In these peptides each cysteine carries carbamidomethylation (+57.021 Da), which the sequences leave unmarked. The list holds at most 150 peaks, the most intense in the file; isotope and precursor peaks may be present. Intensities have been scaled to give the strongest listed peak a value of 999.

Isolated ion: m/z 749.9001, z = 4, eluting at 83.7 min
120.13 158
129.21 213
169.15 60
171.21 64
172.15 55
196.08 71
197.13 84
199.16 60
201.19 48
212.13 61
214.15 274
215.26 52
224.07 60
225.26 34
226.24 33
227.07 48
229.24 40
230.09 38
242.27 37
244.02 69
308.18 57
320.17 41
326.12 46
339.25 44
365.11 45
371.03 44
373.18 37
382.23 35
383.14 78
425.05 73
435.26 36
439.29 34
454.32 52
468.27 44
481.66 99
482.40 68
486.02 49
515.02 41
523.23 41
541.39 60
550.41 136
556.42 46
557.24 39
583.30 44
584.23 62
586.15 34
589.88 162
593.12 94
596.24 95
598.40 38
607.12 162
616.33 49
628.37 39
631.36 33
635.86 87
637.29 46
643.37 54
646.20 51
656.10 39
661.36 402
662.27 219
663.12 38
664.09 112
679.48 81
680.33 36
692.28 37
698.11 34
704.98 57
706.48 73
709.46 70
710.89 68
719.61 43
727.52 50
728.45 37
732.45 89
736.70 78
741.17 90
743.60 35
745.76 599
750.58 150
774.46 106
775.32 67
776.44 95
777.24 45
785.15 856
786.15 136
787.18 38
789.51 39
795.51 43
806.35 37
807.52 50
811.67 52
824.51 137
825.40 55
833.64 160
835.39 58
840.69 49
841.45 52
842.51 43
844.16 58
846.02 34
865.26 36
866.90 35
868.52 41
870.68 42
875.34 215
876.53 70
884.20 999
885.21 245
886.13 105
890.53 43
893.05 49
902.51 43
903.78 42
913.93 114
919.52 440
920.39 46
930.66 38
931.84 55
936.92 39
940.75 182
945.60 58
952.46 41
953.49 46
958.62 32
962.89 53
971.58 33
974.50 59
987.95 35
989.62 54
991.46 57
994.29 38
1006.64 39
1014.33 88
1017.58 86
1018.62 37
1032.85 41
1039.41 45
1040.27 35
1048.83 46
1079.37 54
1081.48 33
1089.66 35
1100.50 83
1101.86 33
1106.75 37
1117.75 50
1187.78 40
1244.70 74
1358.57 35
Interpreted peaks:
120.13 → F immonium
129.21 → y1-H2O or y2-H2O++
214.15 → a2
242.27 → b2
435.26 → y3
589.88 → y15+++
596.24 → b6-H2O
661.36 → y5
662.27 → y5 13C
679.48 → y11++
745.76 → precursor-H2O++++
774.46 → y6
775.32 → y6 13C
785.15 → y13++
824.51 → b8-H2O
833.64 → y21+++
884.20 → y15++
902.51 → y7
919.52 → y24+++
940.75 → y16++
1014.33 → y17++
1017.58 → y8
1018.62 → y8 13C
1100.50 → b10-NH3
1244.70 → y10
Candidates:
  QITGVDLDKFLPTPNINLDKIPECQK, 99%
Modified residues: only the fixed ones | Chemical formula: C133H218N34O42S | Calculated mass: 2995.5689 Da | Precursor mass error: +0.8 ppm | Source protein: Manganese catalase (cat, A0A1S1P8D3) | Location: 199-224 | Precursor neutral mass: 2995.571 Da | Order not shown by the fragments: Q1-I2, T3-V5, D6-K9, P12-T13, P14-N15, N17-L18, P22-E23, C24-K26

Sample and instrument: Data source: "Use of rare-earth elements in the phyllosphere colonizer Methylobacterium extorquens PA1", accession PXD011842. The biological material was derived from Methylorubrum extorquens PA1. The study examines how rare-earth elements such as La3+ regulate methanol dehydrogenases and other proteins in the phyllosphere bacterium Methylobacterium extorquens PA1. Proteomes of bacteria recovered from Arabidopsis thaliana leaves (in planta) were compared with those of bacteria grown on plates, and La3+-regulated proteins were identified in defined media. Conditions of this sample: strain: PA1; material: bacterial cells. Proteins were cut into peptides with trypsin. Fragmentation by HCD; spectra measured on Orbitrap Fusion. Low-resolution MS/MS; allow 0.5 m/z on fragment masses.